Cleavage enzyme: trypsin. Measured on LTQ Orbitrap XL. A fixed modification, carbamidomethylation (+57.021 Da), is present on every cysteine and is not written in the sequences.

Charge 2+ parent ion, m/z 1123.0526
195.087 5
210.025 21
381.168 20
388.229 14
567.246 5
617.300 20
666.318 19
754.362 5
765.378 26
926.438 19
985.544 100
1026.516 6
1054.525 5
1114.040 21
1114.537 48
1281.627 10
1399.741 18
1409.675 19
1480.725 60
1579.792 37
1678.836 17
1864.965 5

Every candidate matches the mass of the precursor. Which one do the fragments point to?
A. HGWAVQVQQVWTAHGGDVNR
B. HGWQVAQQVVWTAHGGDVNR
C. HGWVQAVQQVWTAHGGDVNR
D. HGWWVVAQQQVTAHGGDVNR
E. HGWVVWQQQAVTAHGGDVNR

Selected: D, HGWWVVAQQQVTAHGGDVNR. Matches (b and y ions) = 8 for A, 8 for B, 8 for C, 16 for D and 10 for E.

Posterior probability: 99%
Identified fragments: y3 388.23, y6 617.30, y7 754.36, y9 926.44, y12 1281.63, y13 1409.68, y14 1480.73, y15 1579.79, y16 1678.84, y17 1864.97, y19++ 1054.53, b2 195.09, b3 381.17, b4 567.25, b5 666.32, b6 765.38, p-H2O++ 1114.04, p-NH3++ 1114.54